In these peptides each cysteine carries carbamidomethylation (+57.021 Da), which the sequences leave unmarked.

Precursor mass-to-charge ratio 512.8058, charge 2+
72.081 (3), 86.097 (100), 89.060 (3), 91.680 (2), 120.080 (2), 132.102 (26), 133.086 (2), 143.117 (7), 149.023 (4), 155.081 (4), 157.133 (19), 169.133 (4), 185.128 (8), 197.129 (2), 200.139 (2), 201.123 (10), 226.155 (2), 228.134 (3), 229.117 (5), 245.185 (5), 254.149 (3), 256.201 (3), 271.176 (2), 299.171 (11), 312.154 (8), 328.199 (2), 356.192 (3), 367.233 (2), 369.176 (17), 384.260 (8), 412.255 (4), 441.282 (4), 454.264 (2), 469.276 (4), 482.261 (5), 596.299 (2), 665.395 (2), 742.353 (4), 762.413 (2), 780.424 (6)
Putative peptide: ALGGIGPVDLL (high)
Mods: none | Formula: C47H81N11O14 | Cleavages seen: 7 of 10 | Neutral mass: 1023.597 Da | Cleavage: one end was not made by the enzyme
Matched peaks:
72.081 3 imm(V)
86.097 100 imm(L/I)
89.060 3 ?
91.680 2 ?
120.080 2 ?
132.102 26 y1
133.086 2 ?
143.117 7 ?
149.023 4 ?
155.081 4 int(GP)
157.133 19 a2
169.133 4 int(PV-CO)
185.128 8 b2
197.129 2 int(PV)
200.139 2 ?
201.123 10 int(DL-CO)
226.155 2 ?
228.134 3 int(LGG)
229.117 5 int(DL)
245.185 5 y2
254.149 3 int(GPV)
256.201 3 ?
271.176 2 a4
299.171 11 b4
312.154 8 int(PVD)
328.199 2 ?
356.192 3 ?
367.233 2 int(IGPV)
369.176 17 int(GPVD)
384.260 8 a5
412.255 4 b5
441.282 4 a6
454.264 2 ?
469.276 4 b6
482.261 5 ?
596.299 2 ?
665.395 2 b8
742.353 4 ?
762.413 2 b9-H2O
780.424 6 b9

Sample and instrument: The digesting enzyme was trypsin. Fragmented by HCD.